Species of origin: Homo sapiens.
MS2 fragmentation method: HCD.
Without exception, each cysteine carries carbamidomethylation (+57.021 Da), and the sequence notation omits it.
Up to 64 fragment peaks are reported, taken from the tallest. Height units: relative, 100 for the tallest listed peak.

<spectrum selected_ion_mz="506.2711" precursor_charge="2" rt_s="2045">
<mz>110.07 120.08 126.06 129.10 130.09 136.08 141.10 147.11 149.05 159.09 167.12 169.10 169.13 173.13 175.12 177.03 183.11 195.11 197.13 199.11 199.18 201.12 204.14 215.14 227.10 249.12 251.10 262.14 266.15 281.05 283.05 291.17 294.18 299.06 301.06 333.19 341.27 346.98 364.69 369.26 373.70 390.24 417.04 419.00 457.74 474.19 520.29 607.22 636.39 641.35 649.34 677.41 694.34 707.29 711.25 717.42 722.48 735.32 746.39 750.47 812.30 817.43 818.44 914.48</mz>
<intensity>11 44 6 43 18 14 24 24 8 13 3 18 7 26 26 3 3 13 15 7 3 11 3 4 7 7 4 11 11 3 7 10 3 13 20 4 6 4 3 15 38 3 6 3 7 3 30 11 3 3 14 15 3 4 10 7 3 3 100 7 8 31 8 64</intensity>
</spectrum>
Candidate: PPAPETLMR (prob. 0.99)
Elemental formula: C44H74N12O13S
Calculated mass: 1010.5219 Da
Precursor error: +5.7 ppm
Bond coverage: 6 of 8
Protein: ATP-dependent RNA helicase DHX15 (DHX15, O43143)
Position in protein: 530-538
Measured neutral mass: 1010.528 Da
Peak annotations:
175.12	y1
520.29	y4
649.34	y5
746.39	y6
373.70	y6^2+
817.43	y7
914.48	y8
457.74	y8^2+
195.11	b2
266.15	b3
364.69	y6-H2O^2+
167.12	a2